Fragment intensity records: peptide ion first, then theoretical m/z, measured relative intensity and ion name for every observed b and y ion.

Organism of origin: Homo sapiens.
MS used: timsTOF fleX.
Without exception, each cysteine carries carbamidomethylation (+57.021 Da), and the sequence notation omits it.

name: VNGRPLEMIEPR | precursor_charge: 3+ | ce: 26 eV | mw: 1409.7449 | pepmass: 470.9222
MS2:
• 637.378 : 29 <b6+>
• 887.466 : 60 <y7+>
• 897.461 : 100 <b8+>
• 984.518 : 88 <y8+>
• 1010.545 : 69 <b9+>

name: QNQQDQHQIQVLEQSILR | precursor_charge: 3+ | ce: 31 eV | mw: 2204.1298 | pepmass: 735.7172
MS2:
• 674.324 : 52 <b11++>
• 858.504 : 47 <y7+>
• 879.370 : 36 <b7+>
• 917.992 : 13 <y15++>
• 957.573 : 100 <y8+>
• 982.021 : 80 <y16++>
• 1007.429 : 47 <b8+>
• 1016.016 : 69 <b17++>
• 1039.043 : 54 <y17++>
• 1085.631 : 40 <y9+>

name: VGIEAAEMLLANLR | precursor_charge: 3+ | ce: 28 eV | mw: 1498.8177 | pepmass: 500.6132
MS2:
• 672.371 : 91 <y12++>
• 801.381 : 80 <b8+>
• 830.492 : 100 <y7+>
• 914.465 : 85 <b9+>
• 959.534 : 96 <y8+>
• 1027.549 : 24 <b10+>
• 1030.571 : 26 <y9+>
• 1101.609 : 52 <y10+>
• 1230.651 : 24 <y11+>

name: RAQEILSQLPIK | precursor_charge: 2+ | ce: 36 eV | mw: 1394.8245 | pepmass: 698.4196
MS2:
• 798.447 : 69 <b7+>
• 911.592 : 13 <y8+>
• 926.505 : 39 <b8+>
• 1039.589 : 100 <b9+>
• 1040.635 : 51 <y9+>
• 1249.726 : 46 <b11+>

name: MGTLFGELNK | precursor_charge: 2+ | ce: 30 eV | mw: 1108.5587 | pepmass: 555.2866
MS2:
• 374.240 : 100 <y3+>
• 560.304 : 86 <y5+>
• 736.333 : 41 <b7+>
• 820.456 : 46 <y7+>
• 921.504 : 64 <y8+>
• 963.460 : 42 <b9+>
• 978.525 : 53 <y9+>

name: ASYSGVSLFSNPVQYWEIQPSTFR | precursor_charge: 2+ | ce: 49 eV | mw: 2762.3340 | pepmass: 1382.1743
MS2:
• 912.446 : 53 <b9+>
• 977.505 : 22 <y8+>
• 999.478 : 51 <b10+>
• 1113.521 : 24 <b11+>
• 1210.574 : 100 <b12+>